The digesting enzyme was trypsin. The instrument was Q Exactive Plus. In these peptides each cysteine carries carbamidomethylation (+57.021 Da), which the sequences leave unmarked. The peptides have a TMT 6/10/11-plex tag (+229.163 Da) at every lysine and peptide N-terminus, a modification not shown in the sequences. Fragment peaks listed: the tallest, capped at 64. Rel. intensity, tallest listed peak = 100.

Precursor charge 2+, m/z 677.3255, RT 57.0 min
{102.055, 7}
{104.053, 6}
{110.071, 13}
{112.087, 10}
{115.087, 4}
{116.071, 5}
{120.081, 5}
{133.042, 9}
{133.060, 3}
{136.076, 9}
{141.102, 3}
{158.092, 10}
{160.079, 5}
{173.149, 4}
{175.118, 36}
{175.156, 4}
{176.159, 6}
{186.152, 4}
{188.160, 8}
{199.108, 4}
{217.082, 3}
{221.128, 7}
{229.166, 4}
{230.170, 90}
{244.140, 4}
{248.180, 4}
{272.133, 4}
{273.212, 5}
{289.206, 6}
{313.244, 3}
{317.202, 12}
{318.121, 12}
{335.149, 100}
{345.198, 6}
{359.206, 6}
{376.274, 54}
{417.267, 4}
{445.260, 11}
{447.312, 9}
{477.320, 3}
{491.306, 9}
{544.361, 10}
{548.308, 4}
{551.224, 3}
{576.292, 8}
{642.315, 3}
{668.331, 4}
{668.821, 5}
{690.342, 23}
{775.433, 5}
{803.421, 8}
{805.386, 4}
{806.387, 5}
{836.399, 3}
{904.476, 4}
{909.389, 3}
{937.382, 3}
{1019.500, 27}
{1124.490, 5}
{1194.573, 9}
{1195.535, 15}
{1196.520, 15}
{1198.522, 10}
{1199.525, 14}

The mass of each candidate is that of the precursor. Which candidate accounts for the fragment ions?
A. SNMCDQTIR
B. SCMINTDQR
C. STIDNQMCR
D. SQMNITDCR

Option: D; peptide: SQMNITDCR. Matched b and y fragment ions: 2 for A, 2 for B, 4 for C and 11 for D.

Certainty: almost certain
Peak labels: 175.118 is y1 | 335.149 is y2 | 551.224 is y4 | 909.389 is y7 | 317.202 is b1 | 445.260 is b2 | 576.292 is b3 | 690.342 is b4 | 803.421 is b5 | 904.476 is b6 | 1019.500 is b7 | 158.092 is y1-NH3 | 318.121 is y2-NH3 | 289.206 is a1 | 417.267 is a2 | 548.308 is a3 | 775.433 is a5 | 217.082 is internal TD | 104.053 is imm M | 112.087 is imm R-NH3 | 133.042 is imm C(cam) | 230.170 is cleaved tag